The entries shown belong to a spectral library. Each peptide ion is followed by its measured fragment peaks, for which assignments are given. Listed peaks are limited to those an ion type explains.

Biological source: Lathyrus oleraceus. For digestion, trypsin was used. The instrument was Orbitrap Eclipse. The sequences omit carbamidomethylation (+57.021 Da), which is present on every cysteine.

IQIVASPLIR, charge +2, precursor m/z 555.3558
[
> [84.044, 1] (imm Q-NH3)
> [86.096, 35] (imm L/I)
> [175.119, 6] (y1)
> [185.165, 3] (internal IV-CO)
> [213.160, 1] (internal IV)
> [214.155, 5] (a2)
> [224.140, 1] (b2-H2O)
> [225.124, 15] (b2-NH3)
> [242.150, 58] (b2)
> [271.177, 1] (y2-NH3)
> [341.219, 2] (internal QIV)
> [355.235, 13] (b3)
> [412.257, 1] (internal QIVA)
> [454.304, 1] (b4)
> [481.314, 4] (y4-NH3)
> [489.810, 11] (y9-H2O^2)
> [498.341, 8] (y4)
> [568.347, 1] (y5-NH3)
> [585.373, 16] (y5)
> [656.411, 43] (y6)
> [755.479, 63] (y7)
> [850.552, 1] (y8-H2O)
> [868.562, 100] (y8)
> [979.594, 6] (y9-NH3)
> [996.621, 2] (y9)
]
Chance of being right: 99%

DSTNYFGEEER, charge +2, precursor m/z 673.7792
[
> [136.074, 8] (imm Y)
> [175.070, 10] (a2)
> [175.118, 9] (y1)
> [185.055, 2] (b2-H2O)
> [198.086, 3] (internal TN-H2O)
> [203.065, 7] (b2)
> [216.097, 10] (internal TN)
> [250.118, 4] (internal NY-CO)
> [278.112, 3] (internal NY)
> [286.102, 14] (b3-H2O)
> [304.160, 12] (y2)
> [334.138, 4] (internal FGE)
> [379.160, 2] (internal TNY)
> [400.144, 7] (b4-H2O)
> [418.156, 5] (b4)
> [433.204, 10] (y3)
> [562.246, 6] (y4)
> [563.213, 2] (b5-H2O)
> [563.746, 4] (y9-H2O^2)
> [581.222, 10] (b5)
> [602.242, 3] (y5-NH3)
> [619.267, 77] (y5)
> [766.336, 100] (y6)
> [929.399, 49] (y7)
> [1026.414, 5] (y8-NH3)
> [1043.445, 26] (y8)
> [1127.458, 4] (y9-NH3)
> [1144.489, 5] (y9)
]
Chance of being right: 99%